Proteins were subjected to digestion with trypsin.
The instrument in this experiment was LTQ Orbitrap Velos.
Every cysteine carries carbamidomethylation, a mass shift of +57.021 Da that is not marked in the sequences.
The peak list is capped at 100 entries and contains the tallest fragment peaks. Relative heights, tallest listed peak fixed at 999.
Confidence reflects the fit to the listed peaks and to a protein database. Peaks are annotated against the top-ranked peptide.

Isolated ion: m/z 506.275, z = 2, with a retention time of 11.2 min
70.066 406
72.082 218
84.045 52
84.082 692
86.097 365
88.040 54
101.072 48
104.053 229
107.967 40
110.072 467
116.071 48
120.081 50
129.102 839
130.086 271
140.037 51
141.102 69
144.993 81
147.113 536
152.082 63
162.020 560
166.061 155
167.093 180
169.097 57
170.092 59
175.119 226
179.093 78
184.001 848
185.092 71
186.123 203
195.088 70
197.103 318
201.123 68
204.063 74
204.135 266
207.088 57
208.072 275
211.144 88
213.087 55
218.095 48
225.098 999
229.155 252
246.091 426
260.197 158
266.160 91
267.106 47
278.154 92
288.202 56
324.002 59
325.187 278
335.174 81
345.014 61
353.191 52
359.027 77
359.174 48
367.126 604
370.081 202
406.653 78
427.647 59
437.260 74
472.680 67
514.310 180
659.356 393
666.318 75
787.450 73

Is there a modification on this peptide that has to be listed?
None.

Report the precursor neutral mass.
The neutral mass is 1010.535 Da, from (m/z − 1.00728) × 2.

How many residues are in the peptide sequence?
Peptide length = 9 residues.

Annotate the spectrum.
- 147.113: y1
- 204.135: y2
- 335.174: y3
- 659.356: y6
- 787.450: y7
- 225.098: b2
- 353.191: b3
- 129.102: y1-18
- 130.086: y1-17
- 186.123: y2-18
- 207.088: b2-18
- 197.103: a2
- 325.187: internal PLN
- 359.174: internal LNM
- 70.066: immonium P
- 84.082: immonium K-17
- 86.097: immonium L/I
- 104.053: immonium M
- 110.072: immonium H

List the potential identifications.
SHKPLNMGK - high